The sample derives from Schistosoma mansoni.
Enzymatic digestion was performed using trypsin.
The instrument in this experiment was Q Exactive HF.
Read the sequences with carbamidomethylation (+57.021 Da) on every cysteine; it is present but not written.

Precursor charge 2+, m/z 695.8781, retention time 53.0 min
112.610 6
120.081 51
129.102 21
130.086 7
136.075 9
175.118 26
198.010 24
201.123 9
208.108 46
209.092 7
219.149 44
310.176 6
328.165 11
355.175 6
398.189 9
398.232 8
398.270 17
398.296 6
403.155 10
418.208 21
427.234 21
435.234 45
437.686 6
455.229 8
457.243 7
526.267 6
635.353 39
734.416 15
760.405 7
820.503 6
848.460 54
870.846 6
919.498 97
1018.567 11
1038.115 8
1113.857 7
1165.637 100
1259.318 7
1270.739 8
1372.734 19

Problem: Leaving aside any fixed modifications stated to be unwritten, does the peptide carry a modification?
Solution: No.

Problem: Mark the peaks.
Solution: y1 at 175.118; y3 at 435.234; y5 at 635.353; y6 at 734.416; y7 at 848.460; y8 at 919.498; y9 at 1018.567; y10 at 1165.637; y3-NH3 at 418.208; b2-H2O at 208.108; b2-NH3 at 209.092; b3-H2O at 355.175; b4-NH3 at 455.229; b5-NH3 at 526.267; int. VT at 201.123; immonium F at 120.081; immonium Y at 136.075

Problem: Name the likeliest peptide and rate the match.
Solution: QPFVANVTVPYR
ID confidence: very strong, 99%